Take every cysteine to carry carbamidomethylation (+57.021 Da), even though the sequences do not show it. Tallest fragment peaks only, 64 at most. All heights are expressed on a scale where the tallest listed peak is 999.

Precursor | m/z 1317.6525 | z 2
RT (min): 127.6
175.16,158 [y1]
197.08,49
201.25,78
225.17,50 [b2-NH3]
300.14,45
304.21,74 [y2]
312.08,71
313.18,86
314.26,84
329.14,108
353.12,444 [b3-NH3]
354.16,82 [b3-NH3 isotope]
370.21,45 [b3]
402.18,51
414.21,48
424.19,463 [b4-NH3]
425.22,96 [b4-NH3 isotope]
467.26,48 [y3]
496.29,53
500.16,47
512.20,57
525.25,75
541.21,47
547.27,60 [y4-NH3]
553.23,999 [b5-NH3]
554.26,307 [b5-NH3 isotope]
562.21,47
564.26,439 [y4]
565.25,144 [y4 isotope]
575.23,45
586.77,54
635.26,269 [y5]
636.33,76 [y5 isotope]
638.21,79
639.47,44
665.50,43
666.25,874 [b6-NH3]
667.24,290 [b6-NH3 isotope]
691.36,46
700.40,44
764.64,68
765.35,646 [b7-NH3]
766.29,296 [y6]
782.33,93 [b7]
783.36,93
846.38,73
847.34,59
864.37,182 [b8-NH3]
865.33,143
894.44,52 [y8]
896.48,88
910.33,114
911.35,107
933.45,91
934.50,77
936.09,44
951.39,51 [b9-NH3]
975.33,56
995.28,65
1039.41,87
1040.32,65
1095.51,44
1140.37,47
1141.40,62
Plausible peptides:
1. QLQAEIVVSLVDSQTEGAMAPYER, probability 0.90
Theoretical neutral mass: 2633.3007 Da; Precursor error: -3.9 ppm; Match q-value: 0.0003; Protein match: Uncharacterized protein (SPN3US_0022, G5DEB5); Neutral mass: 2633.290 Da; Order not shown by the fragments: Q1-Q3, A4-V7, V8-E16, G17-A18

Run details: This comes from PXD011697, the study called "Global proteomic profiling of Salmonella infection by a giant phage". The specimen is from Salmonella phage SPN3US. Sample details: material: cells; medium: M9CA medium with glucose. Proteins were subjected to digestion with trypsin. The experiment used Orbitrap Fusion Lumos as its mass spectrometer. The fragment scans are low resolution (about ±0.5 m/z).